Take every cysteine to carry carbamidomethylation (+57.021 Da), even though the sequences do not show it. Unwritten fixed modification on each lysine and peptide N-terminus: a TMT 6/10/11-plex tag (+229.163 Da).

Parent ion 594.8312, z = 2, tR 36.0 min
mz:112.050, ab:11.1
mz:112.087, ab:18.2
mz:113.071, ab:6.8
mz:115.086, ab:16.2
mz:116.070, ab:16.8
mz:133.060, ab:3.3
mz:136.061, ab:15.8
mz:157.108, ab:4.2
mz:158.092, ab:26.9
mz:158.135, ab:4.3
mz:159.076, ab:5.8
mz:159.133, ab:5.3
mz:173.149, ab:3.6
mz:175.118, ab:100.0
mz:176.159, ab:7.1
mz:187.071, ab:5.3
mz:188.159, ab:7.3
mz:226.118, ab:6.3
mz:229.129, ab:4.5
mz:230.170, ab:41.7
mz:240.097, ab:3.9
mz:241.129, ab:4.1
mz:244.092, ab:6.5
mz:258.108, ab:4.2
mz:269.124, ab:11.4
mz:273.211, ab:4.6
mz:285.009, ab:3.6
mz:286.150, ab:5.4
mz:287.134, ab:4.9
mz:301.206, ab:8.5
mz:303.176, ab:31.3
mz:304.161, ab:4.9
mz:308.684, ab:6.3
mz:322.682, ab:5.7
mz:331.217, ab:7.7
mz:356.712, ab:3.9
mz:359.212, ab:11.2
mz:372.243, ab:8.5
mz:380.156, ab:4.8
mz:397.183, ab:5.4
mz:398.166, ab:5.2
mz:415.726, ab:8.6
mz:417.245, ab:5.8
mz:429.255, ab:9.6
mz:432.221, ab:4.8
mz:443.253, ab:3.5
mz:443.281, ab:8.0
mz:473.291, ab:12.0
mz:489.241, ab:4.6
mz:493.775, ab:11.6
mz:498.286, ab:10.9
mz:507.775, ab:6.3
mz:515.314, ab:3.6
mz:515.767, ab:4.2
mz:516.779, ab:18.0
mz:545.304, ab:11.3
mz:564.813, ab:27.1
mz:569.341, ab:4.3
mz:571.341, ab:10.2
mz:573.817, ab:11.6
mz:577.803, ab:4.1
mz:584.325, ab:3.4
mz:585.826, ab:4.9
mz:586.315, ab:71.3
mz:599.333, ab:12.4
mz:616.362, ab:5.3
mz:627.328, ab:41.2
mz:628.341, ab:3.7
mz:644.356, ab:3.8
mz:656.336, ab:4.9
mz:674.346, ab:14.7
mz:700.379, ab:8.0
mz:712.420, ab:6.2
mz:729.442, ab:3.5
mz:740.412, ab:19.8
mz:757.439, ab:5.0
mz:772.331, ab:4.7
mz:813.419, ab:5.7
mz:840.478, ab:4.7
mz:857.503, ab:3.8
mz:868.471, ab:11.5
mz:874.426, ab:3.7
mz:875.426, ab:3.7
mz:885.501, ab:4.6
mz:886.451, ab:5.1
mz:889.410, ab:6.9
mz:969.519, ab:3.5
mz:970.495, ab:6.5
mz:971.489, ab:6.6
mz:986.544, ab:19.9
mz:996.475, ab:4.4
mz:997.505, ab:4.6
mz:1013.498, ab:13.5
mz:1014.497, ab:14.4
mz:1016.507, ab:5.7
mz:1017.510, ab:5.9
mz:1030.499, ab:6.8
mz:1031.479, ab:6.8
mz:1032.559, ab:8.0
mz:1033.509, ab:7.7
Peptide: EREIQER
Reliability: possible, 50%
Other candidates: ERELQER (possible, 50%)
I/L variants: identical fragment masses.
Annotation for the first candidate: {"175.118": "y_1", "586.315": "precursor-NH3^2+", "230.170": "intact tag", "627.328": "b_3-NH3", "158.092": "y_1-NH3", "740.412": "b_4-NH3", "112.087": "Imm-R-NH3", "674.346": "y_5", "868.471": "b_5-NH3", "545.304": "y_4", "359.212": "b_1", "498.286": "b_2-NH3", "415.726": "y_6^2+", "331.217": "a_1", "507.775": "b_6^2+", "813.419": "y_6-NH3", "286.150": "y_2-H2O", "616.362": "a_3", "757.439": "b_4", "304.161": "y_2", "656.336": "y_5-H2O", "287.134": "y_2-NH3", "585.826": "precursor-H2O^2+", "432.221": "y_3", "885.501": "b_5", "997.505": "b_6-NH3", "157.108": "y_1-H2O", "644.356": "b_3", "857.503": "a_5", "515.314": "b_2", "729.442": "a_4", "443.253": "b_5^2+"}

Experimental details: This one is from Homo sapiens. Experimental condition: strain: MIA PaCa-2; material: cells. Proteolytic enzyme: trypsin. Instrument for these spectra: Q Exactive.